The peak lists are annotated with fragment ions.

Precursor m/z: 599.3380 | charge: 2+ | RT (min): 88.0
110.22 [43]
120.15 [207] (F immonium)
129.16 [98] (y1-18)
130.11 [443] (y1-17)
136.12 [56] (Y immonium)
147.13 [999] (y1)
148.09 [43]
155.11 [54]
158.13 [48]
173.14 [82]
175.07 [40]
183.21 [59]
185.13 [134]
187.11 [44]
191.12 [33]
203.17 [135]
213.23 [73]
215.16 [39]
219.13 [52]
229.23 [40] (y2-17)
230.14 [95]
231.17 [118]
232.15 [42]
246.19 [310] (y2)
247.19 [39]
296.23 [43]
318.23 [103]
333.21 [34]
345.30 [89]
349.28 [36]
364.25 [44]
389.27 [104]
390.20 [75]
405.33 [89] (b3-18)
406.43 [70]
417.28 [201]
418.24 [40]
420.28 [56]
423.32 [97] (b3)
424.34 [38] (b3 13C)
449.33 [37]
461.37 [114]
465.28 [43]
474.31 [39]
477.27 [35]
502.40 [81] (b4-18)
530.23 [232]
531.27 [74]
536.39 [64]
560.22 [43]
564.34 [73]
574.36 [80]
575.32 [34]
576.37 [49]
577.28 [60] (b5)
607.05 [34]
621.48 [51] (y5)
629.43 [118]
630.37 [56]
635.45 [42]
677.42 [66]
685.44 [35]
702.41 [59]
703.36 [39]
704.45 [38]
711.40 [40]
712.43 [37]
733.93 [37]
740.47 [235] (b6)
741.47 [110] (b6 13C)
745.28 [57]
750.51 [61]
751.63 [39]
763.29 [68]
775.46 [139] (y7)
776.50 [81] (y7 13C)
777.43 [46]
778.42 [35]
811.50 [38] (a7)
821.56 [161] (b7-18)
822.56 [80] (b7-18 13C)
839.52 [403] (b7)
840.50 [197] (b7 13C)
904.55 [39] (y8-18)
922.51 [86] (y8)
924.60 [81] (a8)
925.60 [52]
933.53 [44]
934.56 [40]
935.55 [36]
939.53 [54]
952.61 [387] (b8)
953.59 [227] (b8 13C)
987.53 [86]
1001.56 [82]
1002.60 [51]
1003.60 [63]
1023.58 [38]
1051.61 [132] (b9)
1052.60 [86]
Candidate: KFFPGYVLVQ 0.99
Modified residues: none
Monoisotopic mass: 1196.6594 Da
Mass error: +1.7 ppm
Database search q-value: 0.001
Observed mass: 1196.661 Da
Cleavage: one end was not made by the enzyme
Residues whose order the peaks leave open: K1-F2, P4-G5

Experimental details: Cleavage enzyme: trypsin. Fragmentation: HCD; instrument: Orbitrap Fusion. The fragment scans are low resolution (about ±0.5 m/z).